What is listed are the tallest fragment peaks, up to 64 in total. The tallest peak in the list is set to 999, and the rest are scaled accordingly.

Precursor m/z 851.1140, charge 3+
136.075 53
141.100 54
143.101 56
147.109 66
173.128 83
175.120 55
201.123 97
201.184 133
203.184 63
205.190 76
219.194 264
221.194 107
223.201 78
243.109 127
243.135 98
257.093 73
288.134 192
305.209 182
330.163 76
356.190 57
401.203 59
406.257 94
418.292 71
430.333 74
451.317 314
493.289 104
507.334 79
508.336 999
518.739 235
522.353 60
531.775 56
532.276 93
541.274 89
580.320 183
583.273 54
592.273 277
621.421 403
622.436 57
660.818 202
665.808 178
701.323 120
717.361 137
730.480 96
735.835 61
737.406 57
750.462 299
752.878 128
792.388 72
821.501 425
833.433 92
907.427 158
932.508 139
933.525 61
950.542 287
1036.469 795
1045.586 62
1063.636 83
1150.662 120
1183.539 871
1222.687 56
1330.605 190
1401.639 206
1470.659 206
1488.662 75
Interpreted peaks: [(451.317, "y1"), (508.336, "y2"), (621.421, "y3"), (750.462, "y4"), (821.501, "y5"), (950.542, "y6"), (1063.636, "y7"), (1150.662, "y8"), (406.257, "b1"), (493.289, "b2"), (580.320, "b3"), (907.427, "b6"), (1036.469, "b7"), (1183.539, "b8"), (1330.605, "b9"), (1401.639, "b10"), (1488.662, "b11"), (933.525, "y6-NH3"), (1470.659, "b11-H2O"), (173.128, "int SL-CO"), (201.123, "int SL"), (243.135, "int LE"), (330.163, "int SLE"), (401.203, "int ASLE"), (305.209, "tag ion")]
Best match: [iTRAQ8plex]-TSSPDDEFFASLEAELGK[iTRAQ8plex]
Confidence in the match: 0.90
Other contenders: n/a
Molecular formula: C99[13C]14H175N25[15N]2O39
Theoretical neutral mass: 2550.2951 Da
Error: +9.8 ppm
Share of listed intensity explained: 62%
Cleavages seen: 15 of 17
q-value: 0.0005

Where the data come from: This sample is of Phaeodactylum tricornutum origin. Sample details: material: cells. The peptides come from proteins digested with trypsin. Acquisition instrument: LTQ Orbitrap Velos.